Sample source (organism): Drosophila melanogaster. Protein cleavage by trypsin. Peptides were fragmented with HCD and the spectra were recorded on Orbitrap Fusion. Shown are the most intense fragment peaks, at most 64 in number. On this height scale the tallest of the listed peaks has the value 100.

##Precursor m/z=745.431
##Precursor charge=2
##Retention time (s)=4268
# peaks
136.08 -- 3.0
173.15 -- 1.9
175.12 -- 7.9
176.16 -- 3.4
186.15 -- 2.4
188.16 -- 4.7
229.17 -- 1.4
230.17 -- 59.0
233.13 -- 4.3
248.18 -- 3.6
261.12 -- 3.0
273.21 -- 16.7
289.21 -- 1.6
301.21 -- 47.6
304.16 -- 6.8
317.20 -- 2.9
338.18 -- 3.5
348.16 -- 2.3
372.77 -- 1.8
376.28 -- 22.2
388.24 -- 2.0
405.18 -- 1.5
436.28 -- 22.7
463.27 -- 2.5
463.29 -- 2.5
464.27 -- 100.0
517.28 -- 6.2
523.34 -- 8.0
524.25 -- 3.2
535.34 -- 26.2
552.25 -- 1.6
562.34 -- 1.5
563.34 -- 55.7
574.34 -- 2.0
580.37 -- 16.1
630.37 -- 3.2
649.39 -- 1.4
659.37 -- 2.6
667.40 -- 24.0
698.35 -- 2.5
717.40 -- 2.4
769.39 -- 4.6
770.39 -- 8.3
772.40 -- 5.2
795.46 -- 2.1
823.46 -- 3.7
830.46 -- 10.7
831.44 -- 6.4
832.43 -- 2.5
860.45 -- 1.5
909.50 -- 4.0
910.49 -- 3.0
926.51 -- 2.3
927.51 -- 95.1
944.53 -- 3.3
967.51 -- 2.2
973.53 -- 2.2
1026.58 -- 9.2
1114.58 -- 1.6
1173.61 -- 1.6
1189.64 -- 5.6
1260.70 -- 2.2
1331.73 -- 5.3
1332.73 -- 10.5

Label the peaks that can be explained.
  376.28 y1
  523.34 y2
  580.37 y3
  667.40 y4
  830.46 y5
  927.51 y6
  1026.58 y7
  1189.64 y8
  301.21 b1
  464.27 b2
  563.34 b3
  823.46 b5
  910.49 b6
  967.51 b7
  1114.58 b8
  649.39 y4-H2O
  909.50 y6-H2O
  273.21 a1
  436.28 a2
  535.34 a3
  795.46 a5
  233.13 PY-CO internal
  261.12 PY internal
  348.16 PYS internal
  405.18 PYSG internal
  552.25 PYSGF internal
  136.08 imm. Y
  230.17 tag ion

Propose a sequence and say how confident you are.
1. [+229.1629]-AYVPYSGFK[+229.1629] (confidence 90%)

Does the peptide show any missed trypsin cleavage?
There are none.